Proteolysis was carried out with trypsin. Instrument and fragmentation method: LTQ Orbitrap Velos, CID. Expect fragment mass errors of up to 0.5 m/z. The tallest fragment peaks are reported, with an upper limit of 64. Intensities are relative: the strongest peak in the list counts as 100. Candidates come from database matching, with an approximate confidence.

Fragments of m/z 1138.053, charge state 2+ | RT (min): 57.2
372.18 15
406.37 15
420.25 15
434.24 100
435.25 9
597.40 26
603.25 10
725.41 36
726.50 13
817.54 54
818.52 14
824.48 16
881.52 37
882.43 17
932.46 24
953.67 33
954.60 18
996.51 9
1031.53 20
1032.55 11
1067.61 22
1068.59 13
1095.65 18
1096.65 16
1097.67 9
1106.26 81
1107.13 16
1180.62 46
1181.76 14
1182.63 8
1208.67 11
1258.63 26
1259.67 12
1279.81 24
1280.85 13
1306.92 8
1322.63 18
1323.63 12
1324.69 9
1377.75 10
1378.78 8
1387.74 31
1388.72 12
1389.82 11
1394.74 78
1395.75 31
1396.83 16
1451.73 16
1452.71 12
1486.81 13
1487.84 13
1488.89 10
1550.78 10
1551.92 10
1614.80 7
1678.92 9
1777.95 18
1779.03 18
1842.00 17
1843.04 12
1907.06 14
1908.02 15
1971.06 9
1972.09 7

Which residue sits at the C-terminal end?
Arginine (R).

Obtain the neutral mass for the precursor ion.
The neutral mass is 2274.091 Da, from (m/z − 1.00728) × 2.

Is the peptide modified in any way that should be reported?
Yes, namely an iTRAQ 8-plex tag on the N-terminus, carbamidomethylation on C12 and oxidation on M15.

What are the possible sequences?
#1 [iTRAQ8plex]-EYQVENIVDTLC[Carbamidomethyl]ANM[Oxidation]R (confident, 99%)

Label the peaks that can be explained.
881.52 [y(7)] | 996.51 [y(8)] | 1095.65 [y(9)] | 1208.67 [y(10)] | 1322.63 [y(11)] | 1451.73 [y(12)] | 1550.78 [y(13)] | 1678.92 [y(14)] | 1842.00 [y(15)] | 434.24 [b(1)] | 597.40 [b(2)] | 725.41 [b(3)] | 824.48 [b(4)] | 953.67 [b(5)] | 1067.61 [b(6)] | 1180.62 [b(7)] | 1279.81 [b(8)] | 1394.74 [b(9)] | 1377.75 [b(9)-NH3] | 406.37 [a(1)] | 435.25 [b(1) isotope] | 726.50 [b(3) isotope] | 882.43 [y(7) isotope] | 954.60 [b(5) isotope] | 1068.59 [b(6) isotope] | 1096.65 [y(9) isotope] | 1181.76 [b(7) isotope] | 1280.85 [b(8) isotope] | 1323.63 [y(11) isotope] | 1378.78 [b(9)-NH3 isotope] | 1395.75 [b(9) isotope] | 1452.71 [y(12) isotope] | 1551.92 [y(13) isotope] | 1843.04 [y(15) isotope]